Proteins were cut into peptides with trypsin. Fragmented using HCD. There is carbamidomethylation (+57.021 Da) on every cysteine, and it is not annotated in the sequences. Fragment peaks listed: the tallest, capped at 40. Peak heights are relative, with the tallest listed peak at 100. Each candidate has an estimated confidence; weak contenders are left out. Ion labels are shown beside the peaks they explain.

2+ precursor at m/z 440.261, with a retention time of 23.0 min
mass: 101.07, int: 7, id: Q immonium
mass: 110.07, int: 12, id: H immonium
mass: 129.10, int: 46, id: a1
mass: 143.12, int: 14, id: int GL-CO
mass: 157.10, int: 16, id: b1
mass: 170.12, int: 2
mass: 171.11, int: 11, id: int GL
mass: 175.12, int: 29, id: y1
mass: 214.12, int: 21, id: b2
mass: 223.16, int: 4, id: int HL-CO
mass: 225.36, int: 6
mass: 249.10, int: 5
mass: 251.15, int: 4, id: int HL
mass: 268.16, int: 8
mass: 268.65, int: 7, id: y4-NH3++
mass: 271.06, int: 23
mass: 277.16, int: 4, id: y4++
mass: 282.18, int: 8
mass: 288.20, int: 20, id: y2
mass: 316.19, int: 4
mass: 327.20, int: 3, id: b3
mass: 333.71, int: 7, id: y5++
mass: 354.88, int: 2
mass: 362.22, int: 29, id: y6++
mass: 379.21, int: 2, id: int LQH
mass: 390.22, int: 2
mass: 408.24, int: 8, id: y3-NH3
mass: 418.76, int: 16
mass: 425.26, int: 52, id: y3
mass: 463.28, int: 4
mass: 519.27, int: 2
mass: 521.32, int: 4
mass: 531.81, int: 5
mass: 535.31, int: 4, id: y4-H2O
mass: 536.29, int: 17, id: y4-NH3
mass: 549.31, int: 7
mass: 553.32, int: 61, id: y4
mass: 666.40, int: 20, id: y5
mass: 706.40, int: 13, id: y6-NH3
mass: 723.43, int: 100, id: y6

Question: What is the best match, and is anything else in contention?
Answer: {"[+43.0058]-LGLQHLR": 0.90}